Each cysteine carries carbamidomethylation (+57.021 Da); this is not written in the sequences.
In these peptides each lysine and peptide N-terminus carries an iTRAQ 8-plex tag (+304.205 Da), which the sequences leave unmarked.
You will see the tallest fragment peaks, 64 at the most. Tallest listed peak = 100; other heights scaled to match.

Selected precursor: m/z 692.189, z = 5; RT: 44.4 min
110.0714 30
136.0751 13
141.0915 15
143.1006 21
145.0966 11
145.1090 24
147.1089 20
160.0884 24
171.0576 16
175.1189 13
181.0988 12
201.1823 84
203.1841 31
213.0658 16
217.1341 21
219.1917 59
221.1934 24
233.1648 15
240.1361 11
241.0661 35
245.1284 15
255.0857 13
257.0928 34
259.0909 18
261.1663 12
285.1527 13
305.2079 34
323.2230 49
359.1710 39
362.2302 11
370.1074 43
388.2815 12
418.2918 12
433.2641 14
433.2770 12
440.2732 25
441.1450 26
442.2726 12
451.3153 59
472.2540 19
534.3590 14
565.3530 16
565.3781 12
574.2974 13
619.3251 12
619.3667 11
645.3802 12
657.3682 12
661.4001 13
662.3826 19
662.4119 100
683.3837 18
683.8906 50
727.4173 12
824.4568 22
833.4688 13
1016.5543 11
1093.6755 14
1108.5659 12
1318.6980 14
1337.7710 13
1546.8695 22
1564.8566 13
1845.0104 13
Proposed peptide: QKVEGSEPTTPFNLFIGNLNPNK
Match confidence: fairly high, 90%
Alternative assignments: nothing close
Modifications: only the fixed ones | Monoisotopic mass: 3455.9181 Da | Bonds covered: 9 of 22 | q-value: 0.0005 | From protein: Nucleolin (Ncl, P09405) | Location: 298-320 | Protein's organism: Mus musculus | Observed mass: 3455.909 Da | Residues whose order the peaks leave open: K2-E4, G5-S6, P8-T9, P11-N20
Matched peaks:
110.0714 30 unknown
136.0751 13 unknown
141.0915 15 unknown
143.1006 21 unknown
145.0966 11 unknown
145.1090 24 unknown
147.1089 20 unknown
160.0884 24 unknown
171.0576 16 unknown
175.1189 13 unknown
181.0988 12 unknown
201.1823 84 unknown
203.1841 31 unknown
213.0658 16 unknown
217.1341 21 unknown
219.1917 59 unknown
221.1934 24 unknown
233.1648 15 unknown
240.1361 11 unknown
241.0661 35 unknown
245.1284 15 unknown
255.0857 13 unknown
257.0928 34 unknown
259.0909 18 unknown
261.1663 12 unknown
285.1527 13 int IGN
305.2079 34 intact tag
323.2230 49 unknown
359.1710 39 int PFN
362.2302 11 unknown
370.1074 43 unknown
388.2815 12 unknown
418.2918 12 unknown
433.2641 14 unknown
433.2770 12 b1+
440.2732 25 unknown
441.1450 26 unknown
442.2726 12 unknown
451.3153 59 y1+
472.2540 19 int PFNL
534.3590 14 unknown
565.3530 16 y2+
565.3781 12 unknown
574.2974 13 unknown
619.3251 12 unknown
619.3667 11 b6++
645.3802 12 y3-NH3+
657.3682 12 unknown
661.4001 13 unknown
662.3826 19 unknown
662.4119 100 y3+
683.3837 18 unknown
683.8906 50 b7++
727.4173 12 unknown
824.4568 22 b10-H2O++
833.4688 13 b10++
1016.5543 11 unknown
1093.6755 14 b4+
1108.5659 12 unknown
1318.6980 14 unknown
1337.7710 13 unknown
1546.8695 22 b9-H2O+
1564.8566 13 b9+
1845.0104 13 unknown

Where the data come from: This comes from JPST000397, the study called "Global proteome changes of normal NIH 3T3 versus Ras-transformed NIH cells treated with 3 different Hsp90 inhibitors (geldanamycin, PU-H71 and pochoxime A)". The sample was taken from Mus musculus. Sample details: material: cultured fibroblast cells; time: 24 h treatment; medium: DMEM with 10% fetal bovine serum; mixed in run: normal NIH-3T3 and Ras-transformed NIH-3T3 cells treated with vehicle (DMSO), geldanamycin, PU-H71 or pochoxime A. The digest was prepared with trypsin. MS instrument: TripleTOF 5600.